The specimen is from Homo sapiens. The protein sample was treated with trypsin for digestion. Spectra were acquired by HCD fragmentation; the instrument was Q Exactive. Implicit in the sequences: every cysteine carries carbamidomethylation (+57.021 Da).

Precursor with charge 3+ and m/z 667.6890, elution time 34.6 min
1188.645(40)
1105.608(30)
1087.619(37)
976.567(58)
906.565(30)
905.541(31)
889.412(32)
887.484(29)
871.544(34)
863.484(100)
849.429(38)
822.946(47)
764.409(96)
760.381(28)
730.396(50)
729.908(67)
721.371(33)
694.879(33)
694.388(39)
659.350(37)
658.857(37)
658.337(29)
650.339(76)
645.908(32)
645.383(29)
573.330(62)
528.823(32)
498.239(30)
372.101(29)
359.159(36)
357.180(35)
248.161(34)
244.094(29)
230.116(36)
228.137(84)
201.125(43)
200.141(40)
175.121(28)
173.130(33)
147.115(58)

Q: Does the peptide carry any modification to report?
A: No modification to report.

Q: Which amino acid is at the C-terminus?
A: Lysine, symbol K.

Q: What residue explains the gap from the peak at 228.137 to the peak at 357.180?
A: Here the gap is 129.043, a match for glutamate (E) with its residue mass of 129.043.

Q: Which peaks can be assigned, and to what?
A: 147.12 -> y(1) | 248.16 -> y(2) | 573.33 -> y(5) | 871.54 -> y(8) | 1087.62 -> y(10) | 1188.65 -> y(11) | 658.86 -> y(12)++ | 694.39 -> y(13)++ | 729.91 -> y(14)++ | 822.95 -> y(15)++ | 228.14 -> b(2) | 357.18 -> b(3) | 658.34 -> b(12)++ | 650.34 -> y(12)-NH3++ | 721.37 -> y(14)-NH3++ | 200.14 -> a(2) | 173.13 -> internal-VT-CO | 201.13 -> internal-VT | 230.12 -> internal-QT | 244.09 -> internal-NE

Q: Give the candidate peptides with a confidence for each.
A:
* INEWAAQTTDGKLPEVTK | secure

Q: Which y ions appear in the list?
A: y1, y2, y5, y8, y10, y11, y12, y13, y14 and y15.

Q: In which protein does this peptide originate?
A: Serpin H1 (SERPINH1, P50454), residues 173 to 190.

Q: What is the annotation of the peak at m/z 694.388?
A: m/z 694.388 = y(13)++; the last 13 residues (AQTTDGKLPEVTK), charge 2+.

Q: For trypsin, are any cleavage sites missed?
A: missed=1; after K12.